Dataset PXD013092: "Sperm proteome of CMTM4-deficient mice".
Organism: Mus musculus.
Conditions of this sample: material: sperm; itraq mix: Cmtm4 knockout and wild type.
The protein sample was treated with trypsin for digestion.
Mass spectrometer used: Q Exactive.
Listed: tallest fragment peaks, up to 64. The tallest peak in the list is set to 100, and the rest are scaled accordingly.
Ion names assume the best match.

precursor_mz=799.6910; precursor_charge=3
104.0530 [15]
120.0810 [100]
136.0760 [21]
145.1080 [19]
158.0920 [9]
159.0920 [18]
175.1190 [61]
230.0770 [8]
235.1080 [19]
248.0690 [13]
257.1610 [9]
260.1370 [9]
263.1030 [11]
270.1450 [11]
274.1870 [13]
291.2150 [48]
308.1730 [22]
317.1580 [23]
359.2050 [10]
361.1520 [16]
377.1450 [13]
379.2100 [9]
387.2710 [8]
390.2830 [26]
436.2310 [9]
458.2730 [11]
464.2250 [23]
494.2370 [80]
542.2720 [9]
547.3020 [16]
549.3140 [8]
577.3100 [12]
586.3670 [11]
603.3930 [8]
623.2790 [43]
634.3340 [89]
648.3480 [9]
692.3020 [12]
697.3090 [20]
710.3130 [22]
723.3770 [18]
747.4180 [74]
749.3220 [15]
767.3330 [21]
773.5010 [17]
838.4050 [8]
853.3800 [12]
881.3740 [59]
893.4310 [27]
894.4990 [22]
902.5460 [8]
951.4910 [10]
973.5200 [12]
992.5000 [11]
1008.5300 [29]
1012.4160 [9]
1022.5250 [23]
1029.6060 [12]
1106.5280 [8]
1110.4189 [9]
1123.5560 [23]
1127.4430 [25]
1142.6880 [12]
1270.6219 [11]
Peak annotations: y1 at 175.1190; y2 at 274.1870; y3 at 387.2710; y4 at 547.3020; y5 at 634.3340; y6 at 747.4180; y8 at 1008.5300; y9 at 1123.5560; y10 at 1270.6219; b1 at 308.1730; b2 at 379.2100; b3 at 494.2370; b4 at 623.2790; b5 at 710.3130; b6 at 767.3330; b7 at 881.3740; b8 at 1012.4160; b9 at 1127.4430; y1-NH3 at 158.0920; y2-NH3 at 257.1610; y9-NH3 at 1106.5280; b5-H2O at 692.3020; b6-H2O at 749.3220; b9-NH3 at 1110.4189; a7 at 853.3800; int(DN) at 230.0770; int(DF-CO) at 235.1080; int(SC[+57.0215]) at 248.0690; int(DF) at 263.1030; int(ISC[+57.0215]) at 361.1520; int(FDN) at 377.1450; imm. M at 104.0530; imm. F at 120.0810; imm. Y at 136.0760; tag ion at 145.1080
Ranking:
* [+144.1021]-YADESGNMDFDNFISC[+57.0215]LVR (99%)
Chemical formula: C100[13C]3H153N26[15N]O35S2 | Theoretical neutral mass: 2396.0535 Da | Precursor error: -1.0 ppm | Intensity explained: 67% | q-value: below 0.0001 | Taxon: Mus musculus | Stretches of unproven order: N12-F13